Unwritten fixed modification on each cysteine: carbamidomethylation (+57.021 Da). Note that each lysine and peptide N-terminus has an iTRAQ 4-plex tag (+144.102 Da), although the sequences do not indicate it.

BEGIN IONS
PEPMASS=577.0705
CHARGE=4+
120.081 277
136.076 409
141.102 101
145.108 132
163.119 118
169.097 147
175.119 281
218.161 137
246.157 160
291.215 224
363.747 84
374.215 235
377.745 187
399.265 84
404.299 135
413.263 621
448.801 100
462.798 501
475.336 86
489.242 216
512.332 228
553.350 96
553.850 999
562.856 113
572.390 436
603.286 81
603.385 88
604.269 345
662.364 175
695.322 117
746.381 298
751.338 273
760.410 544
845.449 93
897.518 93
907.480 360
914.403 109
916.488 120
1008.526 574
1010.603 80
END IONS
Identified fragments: y1 +R = 175.119 | y3 +AQ = 374.215 | y4 +D = 489.242 | y5 +N[+0.9840] = 604.269 | y6 +F = 751.338 | y7 +Y = 914.403 | b4++ = 377.745 | b5++ +A = 413.263 | b6++ +V = 462.798 | b7++ +V = 512.332 | b8++ +T = 562.856 | b8-H2O++ = 553.850 | b9-H2O++ = 603.385 | internal PA-CO = 141.102 | internal PA = 169.097 | immonium F = 120.081 | immonium Y = 136.076 | cleaved tag = 145.108
Interpretation: KVTHAVVTVPAYFN[+0.9840]DAQR
Certainty: high, 98%
Lower-ranked matches: none in contention
Chemical formula: C99[13C]6H165N27[15N]2O29; Calculated mass: 2304.2470 Da; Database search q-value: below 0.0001; Organism: Mus musculus; Precursor neutral mass: 2304.253 Da

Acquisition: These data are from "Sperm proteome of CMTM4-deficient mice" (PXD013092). Species: Mus musculus. Experimental condition: material: sperm; itraq mix: Cmtm4 knockout and wild type. Digestion of the proteins employed trypsin. Note that the instrument was Q Exactive.